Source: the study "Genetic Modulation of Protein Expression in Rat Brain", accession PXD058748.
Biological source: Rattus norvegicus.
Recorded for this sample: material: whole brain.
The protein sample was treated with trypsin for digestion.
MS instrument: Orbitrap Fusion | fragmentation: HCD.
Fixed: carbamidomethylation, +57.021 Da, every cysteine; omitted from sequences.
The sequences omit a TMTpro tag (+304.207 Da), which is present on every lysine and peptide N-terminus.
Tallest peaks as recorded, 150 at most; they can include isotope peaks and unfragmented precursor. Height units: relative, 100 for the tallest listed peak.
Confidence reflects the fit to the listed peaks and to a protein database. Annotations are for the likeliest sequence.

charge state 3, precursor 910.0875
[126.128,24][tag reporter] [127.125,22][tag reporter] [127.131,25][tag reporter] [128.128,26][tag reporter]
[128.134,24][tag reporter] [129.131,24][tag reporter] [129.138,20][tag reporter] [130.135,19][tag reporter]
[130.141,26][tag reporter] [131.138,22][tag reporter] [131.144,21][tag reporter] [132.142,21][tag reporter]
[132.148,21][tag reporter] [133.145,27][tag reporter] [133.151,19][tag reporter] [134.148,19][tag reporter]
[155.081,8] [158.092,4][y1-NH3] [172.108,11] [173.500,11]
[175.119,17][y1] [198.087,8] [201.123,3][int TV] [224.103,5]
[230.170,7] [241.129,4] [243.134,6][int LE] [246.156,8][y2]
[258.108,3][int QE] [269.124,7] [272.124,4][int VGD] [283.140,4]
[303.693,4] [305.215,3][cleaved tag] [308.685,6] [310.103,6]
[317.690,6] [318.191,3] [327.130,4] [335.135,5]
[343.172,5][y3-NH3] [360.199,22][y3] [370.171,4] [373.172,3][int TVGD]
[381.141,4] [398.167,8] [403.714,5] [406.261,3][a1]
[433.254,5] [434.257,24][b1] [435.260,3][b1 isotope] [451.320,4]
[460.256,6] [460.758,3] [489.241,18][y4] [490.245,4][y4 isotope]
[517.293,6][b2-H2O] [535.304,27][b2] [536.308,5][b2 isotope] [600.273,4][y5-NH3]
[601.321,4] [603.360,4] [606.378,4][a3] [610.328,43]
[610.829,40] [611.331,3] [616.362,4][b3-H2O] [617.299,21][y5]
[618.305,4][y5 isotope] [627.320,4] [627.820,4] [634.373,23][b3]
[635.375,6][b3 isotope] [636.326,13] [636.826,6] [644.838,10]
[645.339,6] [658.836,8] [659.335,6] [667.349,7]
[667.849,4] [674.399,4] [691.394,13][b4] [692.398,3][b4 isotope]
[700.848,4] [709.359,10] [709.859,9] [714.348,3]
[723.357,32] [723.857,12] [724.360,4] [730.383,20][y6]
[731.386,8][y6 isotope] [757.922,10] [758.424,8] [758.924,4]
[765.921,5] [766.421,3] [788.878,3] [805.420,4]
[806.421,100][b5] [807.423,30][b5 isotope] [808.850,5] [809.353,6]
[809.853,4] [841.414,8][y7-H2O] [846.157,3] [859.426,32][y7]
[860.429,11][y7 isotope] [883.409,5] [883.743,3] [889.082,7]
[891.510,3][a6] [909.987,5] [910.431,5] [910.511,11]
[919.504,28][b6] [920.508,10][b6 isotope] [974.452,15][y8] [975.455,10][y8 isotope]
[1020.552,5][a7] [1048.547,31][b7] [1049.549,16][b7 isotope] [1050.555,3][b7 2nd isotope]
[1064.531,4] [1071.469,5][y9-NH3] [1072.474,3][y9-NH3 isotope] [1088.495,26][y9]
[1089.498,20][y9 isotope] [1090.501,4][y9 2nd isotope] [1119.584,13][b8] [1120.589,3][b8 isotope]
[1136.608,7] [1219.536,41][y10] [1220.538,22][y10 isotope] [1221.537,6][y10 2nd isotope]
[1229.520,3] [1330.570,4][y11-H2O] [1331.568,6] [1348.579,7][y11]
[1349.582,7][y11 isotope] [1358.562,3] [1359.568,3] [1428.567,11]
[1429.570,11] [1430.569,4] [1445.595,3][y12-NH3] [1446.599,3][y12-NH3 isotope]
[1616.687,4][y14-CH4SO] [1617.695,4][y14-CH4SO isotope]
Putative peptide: ETVGDLEAM[+15.9949]NEMNDELQENAR
Match probability: 90%
Molecular formula: C103[13C]7H179N29[15N]2O45S2
Monoisotopic mass: 2727.2288 Da
Intensity explained: 68%
Residues the ladder does not order: M9-N10